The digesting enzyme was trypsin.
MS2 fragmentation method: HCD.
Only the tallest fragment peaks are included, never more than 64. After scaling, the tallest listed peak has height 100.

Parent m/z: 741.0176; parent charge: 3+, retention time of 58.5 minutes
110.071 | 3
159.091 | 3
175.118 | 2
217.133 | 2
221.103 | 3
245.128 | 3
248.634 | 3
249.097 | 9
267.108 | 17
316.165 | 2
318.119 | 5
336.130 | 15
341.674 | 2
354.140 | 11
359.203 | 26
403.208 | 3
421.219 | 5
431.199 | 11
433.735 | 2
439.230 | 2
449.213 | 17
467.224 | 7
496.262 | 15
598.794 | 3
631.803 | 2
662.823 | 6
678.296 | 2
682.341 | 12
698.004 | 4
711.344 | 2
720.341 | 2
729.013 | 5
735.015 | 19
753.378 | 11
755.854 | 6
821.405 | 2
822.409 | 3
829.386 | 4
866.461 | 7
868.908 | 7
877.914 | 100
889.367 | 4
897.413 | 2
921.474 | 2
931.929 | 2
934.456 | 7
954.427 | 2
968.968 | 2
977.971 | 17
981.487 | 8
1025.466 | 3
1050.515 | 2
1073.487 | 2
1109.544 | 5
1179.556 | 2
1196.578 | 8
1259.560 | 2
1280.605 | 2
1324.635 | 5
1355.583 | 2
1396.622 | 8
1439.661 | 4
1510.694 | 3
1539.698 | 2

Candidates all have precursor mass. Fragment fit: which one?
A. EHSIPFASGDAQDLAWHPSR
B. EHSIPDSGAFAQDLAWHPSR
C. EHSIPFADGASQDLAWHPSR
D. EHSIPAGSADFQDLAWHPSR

C, sequence EHSIPFADGASQDLAWHPSR. Matches among the b and y ions: 27 for A, 22 for B, 34 for C and 22 for D.

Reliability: 99%
Ion assignments: immonium H = 110.071, immonium W = 159.091, y1 = 175.118, int. PF-28 = 217.133, int. PF = 245.128, y4^2 = 248.634, b2-18 = 249.097, b2 = 267.108, int. PFA = 316.165, b3-18 = 336.130, y5^2 = 341.674, b3 = 354.140, y3 = 359.203, y7^2 = 433.735, a4 = 439.230, b4 = 467.224, y4 = 496.262, y10^2 = 598.794, y12^2 = 662.823, b13^2 = 678.296, y5 = 682.341, y19^3 = 698.004, b6 = 711.344, y13^2 = 720.341, parent-18^3 = 735.015, y6 = 753.378, y14^2 = 755.854, y15^2 = 829.386, y7 = 866.461, y16-18^2 = 868.908, y16^2 = 877.914, b8 = 897.413, b17^2 = 931.929, y17^2 = 934.456, b9 = 954.427, y18-18^2 = 968.968, y18^2 = 977.971, y8 = 981.487, b10 = 1025.466, y9 = 1109.544, y10-17 = 1179.556, y10 = 1196.578, y12 = 1324.635, b13 = 1355.583, y13 = 1439.661, y14 = 1510.694, b15 = 1539.698